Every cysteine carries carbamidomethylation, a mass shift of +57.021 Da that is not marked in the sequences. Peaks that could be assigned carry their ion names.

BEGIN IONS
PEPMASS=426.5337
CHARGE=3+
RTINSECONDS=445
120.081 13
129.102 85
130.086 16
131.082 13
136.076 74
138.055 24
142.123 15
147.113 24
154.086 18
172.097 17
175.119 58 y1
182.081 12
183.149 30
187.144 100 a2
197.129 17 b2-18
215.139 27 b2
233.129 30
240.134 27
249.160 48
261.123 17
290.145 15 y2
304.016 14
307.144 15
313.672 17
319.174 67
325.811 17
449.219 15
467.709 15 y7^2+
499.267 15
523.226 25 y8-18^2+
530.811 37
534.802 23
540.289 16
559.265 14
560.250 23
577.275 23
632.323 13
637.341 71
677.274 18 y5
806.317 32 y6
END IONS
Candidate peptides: {"TLEKEEEEDR": 0.99}
Modified residues: none
Elemental formula: C51H84N14O24
Precursor mass error: +0.8 ppm
Explained intensity: 27%
Cleavages seen: 6 of 9
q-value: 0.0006
Protein: NACHT, LRR and PYD domains-containing protein 2 (NLRP2, Q9NX02)
Residues: 516-525
Organism: Homo sapiens
Observed mass: 1276.579 Da

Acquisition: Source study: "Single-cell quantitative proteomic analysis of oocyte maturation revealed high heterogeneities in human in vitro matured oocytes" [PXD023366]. Origin (species): Homo sapiens. The sample: material: oocyte (single cell); time: germinal vesicle stage; treatment: none (immature). The proteins had been digested by trypsin. Acquisition: HCD on Q Exactive HF.